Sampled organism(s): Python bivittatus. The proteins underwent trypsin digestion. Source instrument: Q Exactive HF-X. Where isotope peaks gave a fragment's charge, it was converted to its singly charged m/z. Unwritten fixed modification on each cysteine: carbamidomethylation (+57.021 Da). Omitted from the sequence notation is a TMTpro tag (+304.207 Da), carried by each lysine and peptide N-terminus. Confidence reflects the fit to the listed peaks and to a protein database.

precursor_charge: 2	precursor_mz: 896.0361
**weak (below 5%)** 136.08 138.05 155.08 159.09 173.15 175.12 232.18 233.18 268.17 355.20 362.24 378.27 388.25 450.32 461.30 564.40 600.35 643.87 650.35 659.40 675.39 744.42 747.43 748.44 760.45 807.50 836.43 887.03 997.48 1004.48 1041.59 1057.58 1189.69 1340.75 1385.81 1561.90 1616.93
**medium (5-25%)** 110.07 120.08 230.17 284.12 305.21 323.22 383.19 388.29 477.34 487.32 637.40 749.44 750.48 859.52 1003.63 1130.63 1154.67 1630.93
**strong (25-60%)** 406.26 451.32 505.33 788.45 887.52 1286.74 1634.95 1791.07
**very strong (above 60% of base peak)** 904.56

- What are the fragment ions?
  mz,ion
451.32,y(1) +K
637.40,y(2) +W
750.48,y(3) +L
807.50,y(4) +G
904.56,y(5) +P
1003.63,y(6) +V
1189.69,y(8) +GE
1286.74,y(9) +P
643.87,y(9)++
1385.81,y(10) +V
406.26,b(1) +T
505.33,b(2) +V
659.40,b(4) +PG
788.45,b(5) +E
887.52,b(6) +V
1041.59,b(8) +PG
1154.67,b(9) +L
1340.75,b(10) +W
487.32,b(2)-H2O
378.27,a(1)
477.34,a(2)
760.45,a(5)
859.52,a(6)
887.03,precursor-H2O++
1791.07,precursor
155.08,internal PG
268.17,internal PGL
284.12,internal PGE
383.19,internal VPGE
159.09,immonium W
305.21,cleaved tag

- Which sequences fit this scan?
  TVPGEVPGLWK (prob. 0.99)

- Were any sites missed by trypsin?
  None present.

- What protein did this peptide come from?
  Uncharacterized serine/threonine-protein kinase SBK3-like (LOC103059228, A0A9F2WGW6), residues 306 to 316.

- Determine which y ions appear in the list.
  y1, y2, y3, y4, y5, y6, y8, y9 and y10.

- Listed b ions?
  b1, b2, b4, b5, b6, b8, b9 and b10.